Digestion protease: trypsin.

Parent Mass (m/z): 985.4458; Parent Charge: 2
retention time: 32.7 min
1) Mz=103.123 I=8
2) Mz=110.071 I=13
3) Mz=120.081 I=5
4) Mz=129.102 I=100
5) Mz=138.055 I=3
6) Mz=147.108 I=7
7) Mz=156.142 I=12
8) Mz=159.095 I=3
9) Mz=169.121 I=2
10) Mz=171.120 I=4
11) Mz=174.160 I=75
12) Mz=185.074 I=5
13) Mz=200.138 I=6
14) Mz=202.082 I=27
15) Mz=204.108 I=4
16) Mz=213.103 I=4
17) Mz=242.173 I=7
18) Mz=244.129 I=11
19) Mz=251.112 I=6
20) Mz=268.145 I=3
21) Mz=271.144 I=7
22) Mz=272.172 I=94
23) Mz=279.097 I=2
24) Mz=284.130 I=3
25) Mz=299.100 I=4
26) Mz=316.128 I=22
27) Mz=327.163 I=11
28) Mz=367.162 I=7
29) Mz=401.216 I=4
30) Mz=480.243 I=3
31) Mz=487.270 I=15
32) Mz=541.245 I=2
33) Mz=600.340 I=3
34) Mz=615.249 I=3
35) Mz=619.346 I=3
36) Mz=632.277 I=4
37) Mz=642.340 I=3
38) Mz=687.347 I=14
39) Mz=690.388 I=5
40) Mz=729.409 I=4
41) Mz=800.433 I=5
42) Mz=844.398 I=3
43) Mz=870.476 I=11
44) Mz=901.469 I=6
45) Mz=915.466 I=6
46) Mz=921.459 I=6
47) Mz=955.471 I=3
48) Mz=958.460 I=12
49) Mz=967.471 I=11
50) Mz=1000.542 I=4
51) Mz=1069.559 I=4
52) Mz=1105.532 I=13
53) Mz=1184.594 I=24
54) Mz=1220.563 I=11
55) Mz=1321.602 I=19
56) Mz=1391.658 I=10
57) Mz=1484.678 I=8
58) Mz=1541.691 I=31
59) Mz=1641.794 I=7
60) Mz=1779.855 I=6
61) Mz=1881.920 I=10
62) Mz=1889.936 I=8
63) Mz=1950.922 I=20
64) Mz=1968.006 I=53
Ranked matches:
* SNNIGYTDFSNEQLDPR | 99%
Modified residues: none; Molecular formula: C83H124N24O32; Monoisotopic mass: 1968.8813 Da; Mass error: -2.2 ppm; Intensity explained: 31%; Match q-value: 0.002; Measured neutral mass: 1968.877 Da
Fragment ions: y_2 272.172, y_8 958.460, y_9 1105.532, y_10 1220.563, y_11 1321.602, y_12 1484.678, y_13 1541.691, b_2 202.082, b_3 316.128, b_3-NH3 299.100, b_6-NH3 632.277, immonium F 120.081